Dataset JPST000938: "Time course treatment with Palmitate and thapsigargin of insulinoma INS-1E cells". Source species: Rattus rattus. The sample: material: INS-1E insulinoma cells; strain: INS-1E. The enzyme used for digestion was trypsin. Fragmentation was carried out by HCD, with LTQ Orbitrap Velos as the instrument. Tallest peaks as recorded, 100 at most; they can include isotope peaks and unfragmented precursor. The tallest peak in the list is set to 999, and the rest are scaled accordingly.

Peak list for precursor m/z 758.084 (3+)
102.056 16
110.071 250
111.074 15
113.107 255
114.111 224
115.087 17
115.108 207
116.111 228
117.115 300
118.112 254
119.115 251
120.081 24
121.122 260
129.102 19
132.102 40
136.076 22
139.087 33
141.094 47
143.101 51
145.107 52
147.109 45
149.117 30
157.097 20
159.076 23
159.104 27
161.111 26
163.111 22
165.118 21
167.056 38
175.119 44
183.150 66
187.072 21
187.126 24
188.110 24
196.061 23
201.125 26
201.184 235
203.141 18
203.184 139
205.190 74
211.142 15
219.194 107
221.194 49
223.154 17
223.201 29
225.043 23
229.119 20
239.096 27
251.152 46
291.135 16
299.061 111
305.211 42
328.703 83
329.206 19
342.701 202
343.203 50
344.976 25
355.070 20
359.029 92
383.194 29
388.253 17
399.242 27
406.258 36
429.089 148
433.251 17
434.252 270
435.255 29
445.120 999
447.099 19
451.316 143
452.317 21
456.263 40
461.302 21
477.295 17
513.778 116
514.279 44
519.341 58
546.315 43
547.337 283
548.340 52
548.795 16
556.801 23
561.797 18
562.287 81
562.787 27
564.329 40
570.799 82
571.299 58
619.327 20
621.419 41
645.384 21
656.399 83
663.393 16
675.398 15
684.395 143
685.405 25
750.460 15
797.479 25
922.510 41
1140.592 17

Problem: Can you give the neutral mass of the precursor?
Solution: A neutral mass of 2271.230 Da follows from (m/z − 1.00728) × 3.

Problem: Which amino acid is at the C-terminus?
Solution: Lysine (K).

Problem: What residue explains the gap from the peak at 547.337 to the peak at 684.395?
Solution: gap=137.058; residue=histidine (H); residue mass=137.059

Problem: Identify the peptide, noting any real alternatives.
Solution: [iTRAQ8plex]-ELHLNDNPLGDEGLK[iTRAQ8plex]
Match probability: 99%
Other contenders: none

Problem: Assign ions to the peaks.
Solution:
102.056  immonium E
110.071  immonium H
111.074  immonium H isotope
113.107  reporter
114.111  reporter
115.108  reporter
116.111  reporter
117.115  reporter
118.112  reporter
119.115  reporter
121.122  reporter
305.211  cleaved tag
342.701  b3++
343.203  b3++ isotope
383.194  int PLGD
399.242  b4++
406.258  a1+
433.251  y5++
434.252  b1+
435.255  b1+ isotope
451.316  y1+
452.317  y1+ isotope
456.263  b5++
513.778  b6++
514.279  b6++ isotope
519.341  a2+
547.337  b2+
548.340  b2+ isotope
561.797  b7-H2O++
562.287  b7-NH3++
562.787  b7-NH3++ isotope
570.799  b7++
571.299  b7++ isotope
619.327  b8++
621.419  y3+
656.399  a3+
684.395  b3+
685.405  b3+ isotope
750.460  y4+
797.479  b4+
922.510  y6+
1140.592  b7+

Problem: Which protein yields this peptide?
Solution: Ribonuclease inhibitor (Rnh1, P29315, Rattus norvegicus), residues 112 to 126.

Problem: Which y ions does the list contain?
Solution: y1, y3, y4, y5 and y6.